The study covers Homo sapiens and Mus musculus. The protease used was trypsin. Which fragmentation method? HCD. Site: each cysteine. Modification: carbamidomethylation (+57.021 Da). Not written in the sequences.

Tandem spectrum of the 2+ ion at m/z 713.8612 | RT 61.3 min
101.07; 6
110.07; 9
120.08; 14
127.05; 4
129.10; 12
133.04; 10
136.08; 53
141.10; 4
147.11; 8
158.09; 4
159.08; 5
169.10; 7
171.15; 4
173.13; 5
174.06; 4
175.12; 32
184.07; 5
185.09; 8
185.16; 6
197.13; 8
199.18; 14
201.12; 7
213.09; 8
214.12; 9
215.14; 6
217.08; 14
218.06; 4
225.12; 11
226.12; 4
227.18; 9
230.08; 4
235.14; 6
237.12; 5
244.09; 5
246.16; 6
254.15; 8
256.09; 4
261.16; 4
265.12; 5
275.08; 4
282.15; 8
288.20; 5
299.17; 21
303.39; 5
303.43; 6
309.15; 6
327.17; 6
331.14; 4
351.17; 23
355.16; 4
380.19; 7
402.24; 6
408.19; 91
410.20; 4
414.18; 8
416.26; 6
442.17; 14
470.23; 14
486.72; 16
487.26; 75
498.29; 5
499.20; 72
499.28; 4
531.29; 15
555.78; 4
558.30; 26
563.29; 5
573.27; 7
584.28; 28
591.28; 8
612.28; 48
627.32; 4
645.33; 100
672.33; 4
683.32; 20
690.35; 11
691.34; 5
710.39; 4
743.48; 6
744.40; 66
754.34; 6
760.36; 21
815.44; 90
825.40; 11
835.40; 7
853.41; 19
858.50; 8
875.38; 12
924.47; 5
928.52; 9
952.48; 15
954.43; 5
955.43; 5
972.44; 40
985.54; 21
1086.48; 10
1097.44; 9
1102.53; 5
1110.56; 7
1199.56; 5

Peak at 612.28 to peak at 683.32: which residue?
Delta = 71.04; match: alanine (A) (residue mass 71.04).

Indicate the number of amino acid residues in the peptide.
15 residues long.

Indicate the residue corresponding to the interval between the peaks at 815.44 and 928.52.
The two peaks differ by 113.08; this matches leucine or isoleucine (L/I), residue mass 113.08.

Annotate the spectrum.
y1 +R	175.12
y2 +A	246.16
y5 +PGS	487.26
y6 +A	558.30
y7 +S	645.33
y8 +V	744.40
y9 +A	815.44
y10 +L	928.52
y11 +G	985.54
b2 +(-17.03)-QL	225.12
b3 +G	282.15
b4 +C	442.17
b5 +G	499.20
b6 +L	612.28
b7 +A	683.32
y1-NH3	158.09
y5-NH3	470.23
y7-H2O	627.32
b3-NH3	265.12
a2	197.13
a3	254.15
a4	414.18
a6	584.28
AP-CO internal	141.10
SA internal	159.08
AP internal	169.10
GC internal	218.06
APG internal	226.12
GCG internal	275.08
LGC internal	331.14
Q immonium	101.07
C(cam) immonium	133.04

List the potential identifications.
(-17.03)-QLGCGLAVSAPGSAR
Est. probability: 99%
Another precursor seems to contribute: VPAGTTYYVVNPDNDENLR, 3+, precursor 713.01. Ions: y2 288.20, y3 402.24, y4 531.29, b7 690.35, y6 760.36, b8 853.41, y7 875.38, b9 952.48, y8 972.44, y9 1086.48